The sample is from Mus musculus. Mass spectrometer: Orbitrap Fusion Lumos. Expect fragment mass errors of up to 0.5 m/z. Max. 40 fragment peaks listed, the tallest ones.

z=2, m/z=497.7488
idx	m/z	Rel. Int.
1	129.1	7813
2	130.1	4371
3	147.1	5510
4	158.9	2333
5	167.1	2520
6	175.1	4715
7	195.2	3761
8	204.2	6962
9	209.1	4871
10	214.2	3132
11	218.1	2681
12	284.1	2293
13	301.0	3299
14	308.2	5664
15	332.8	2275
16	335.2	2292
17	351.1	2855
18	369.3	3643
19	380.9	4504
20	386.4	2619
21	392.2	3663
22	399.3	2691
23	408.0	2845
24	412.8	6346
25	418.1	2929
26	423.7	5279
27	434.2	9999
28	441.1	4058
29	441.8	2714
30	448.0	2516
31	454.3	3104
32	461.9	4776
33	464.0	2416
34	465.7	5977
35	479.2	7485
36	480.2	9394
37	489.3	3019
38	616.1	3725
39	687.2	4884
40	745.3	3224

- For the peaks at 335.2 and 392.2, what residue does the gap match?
  The gap is 57.0, which matches glycine (G), residue mass 57.0.

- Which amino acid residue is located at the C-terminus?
  Lysine [K].

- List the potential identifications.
  1. IGHAHSGMGK, probability 85%
2. LGHAHAGM(+15.99)GK, probability 5%
More than one peptide fits the precursor and some of the fragments.

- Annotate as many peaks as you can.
  129.1 is y1-18 | 147.1 is y1 | 204.2 is y2 | 308.2 is b3 | 335.2 is y3 | 351.1 is a4 | 392.2 is y4 | 412.8 is y8^2 | 441.1 is y9^2 | 479.2 is y5 | 616.1 is y6 | 687.2 is y7

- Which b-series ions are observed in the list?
  b3.

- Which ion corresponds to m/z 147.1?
  Identity of m/z 147.1: y1 - the last residue (K), charge 1+.

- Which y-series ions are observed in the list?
  y1, y2, y3, y4, y5, y6, y7, y8 and y9.